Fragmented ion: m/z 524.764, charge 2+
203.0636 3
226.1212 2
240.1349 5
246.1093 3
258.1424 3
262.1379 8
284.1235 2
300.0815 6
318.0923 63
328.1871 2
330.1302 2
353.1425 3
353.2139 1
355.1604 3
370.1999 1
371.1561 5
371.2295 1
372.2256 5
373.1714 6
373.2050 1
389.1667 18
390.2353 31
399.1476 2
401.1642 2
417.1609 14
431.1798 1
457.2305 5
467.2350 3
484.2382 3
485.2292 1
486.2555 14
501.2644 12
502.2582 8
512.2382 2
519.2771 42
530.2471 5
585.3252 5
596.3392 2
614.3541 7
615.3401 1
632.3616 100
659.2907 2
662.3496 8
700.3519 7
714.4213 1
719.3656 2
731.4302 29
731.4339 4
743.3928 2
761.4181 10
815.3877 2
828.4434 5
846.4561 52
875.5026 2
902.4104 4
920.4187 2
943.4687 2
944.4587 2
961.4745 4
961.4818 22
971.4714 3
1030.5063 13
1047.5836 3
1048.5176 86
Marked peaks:
mz,ion
203.0636,b2
240.1349,int EK-H2O
258.1424,int EK
262.1379,y2
300.0815,b3-H2O
318.0923,b3
328.1871,int DVL
330.1302,int DDV
355.1604,int EKD-H2O
371.2295,int LEK
372.2256,y3-H2O
373.1714,int EKD
373.2050,y3-NH3
389.1667,a4
390.2353,y3
399.1476,b4-H2O
417.1609,b4
457.2305,int DVLE
486.2555,int LEKD
501.2644,y4-H2O
512.2382,b5-H2O
519.2771,y4
530.2471,b5
614.3541,y5-H2O
615.3401,y5-NH3
632.3616,y5
659.2907,b6
731.4302,y6
828.4434,y7-H2O
846.4561,y7
902.4104,b8
943.4687,y8-H2O
944.4587,y8-NH3
961.4818,y8
1048.5176,prec
Putative peptide: SDDVLEKDK 99%
Elemental formula: C43H73N11O19; Intensity explained: 84%; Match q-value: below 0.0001; Measured neutral mass: 1047.513 Da

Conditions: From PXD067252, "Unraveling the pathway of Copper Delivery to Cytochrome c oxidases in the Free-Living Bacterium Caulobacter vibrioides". Sample source (organism): Caulobacter vibrioides NA1000. Experimental condition: strain: NA1000; material: whole cells. The protease used was trypsin. The experiment used timsTOF Pro as its mass spectrometer.